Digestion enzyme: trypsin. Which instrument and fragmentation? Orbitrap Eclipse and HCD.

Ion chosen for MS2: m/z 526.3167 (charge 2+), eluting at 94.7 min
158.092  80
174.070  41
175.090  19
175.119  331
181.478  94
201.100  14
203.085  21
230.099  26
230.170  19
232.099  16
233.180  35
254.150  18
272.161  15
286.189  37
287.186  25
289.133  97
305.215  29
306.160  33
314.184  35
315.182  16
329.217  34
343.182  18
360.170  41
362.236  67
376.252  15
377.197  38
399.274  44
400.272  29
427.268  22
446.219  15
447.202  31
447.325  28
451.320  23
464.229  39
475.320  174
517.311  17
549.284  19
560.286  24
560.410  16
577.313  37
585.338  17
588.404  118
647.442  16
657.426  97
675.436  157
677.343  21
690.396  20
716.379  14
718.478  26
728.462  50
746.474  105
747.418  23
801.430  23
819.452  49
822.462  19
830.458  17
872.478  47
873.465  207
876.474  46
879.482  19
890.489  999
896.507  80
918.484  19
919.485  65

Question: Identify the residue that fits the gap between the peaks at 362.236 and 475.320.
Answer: A difference of 113.084 is observed; it matches leucine or isoleucine (L/I), residue mass 113.084.

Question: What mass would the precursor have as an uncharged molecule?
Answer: (m/z − 1.00728) × 2 = 1050.619 Da.

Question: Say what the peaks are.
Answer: y1-NH3+ = 158.092 | int(AM-CO) = 175.090 | y1+ = 175.119 | int(AM) = 203.085 | int(LSA-H2O) = 254.150 | int(LSA) = 272.161 | y2-NH3+ = 289.133 | intact tag = 305.215 | y2+ = 306.160 | y3-NH3+ = 360.170 | b1+ = 362.236 | y3+ = 377.197 | y4-H2O+ = 446.219 | y4-NH3+ = 447.202 | a2+ = 447.325 | y4+ = 464.229 | b2+ = 475.320 | parent-H2O++ = 517.311 | y5-NH3+ = 560.286 | a3+ = 560.410 | y5+ = 577.313 | b3+ = 588.404 | a4+ = 647.442 | b4-H2O+ = 657.426 | b4+ = 675.436 | y6+ = 690.396 | a5+ = 718.478 | b5-H2O+ = 728.462 | b5+ = 746.474

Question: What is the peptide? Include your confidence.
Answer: [TMTpro]-GLLSAMR
Conf.: 99%
Next best: none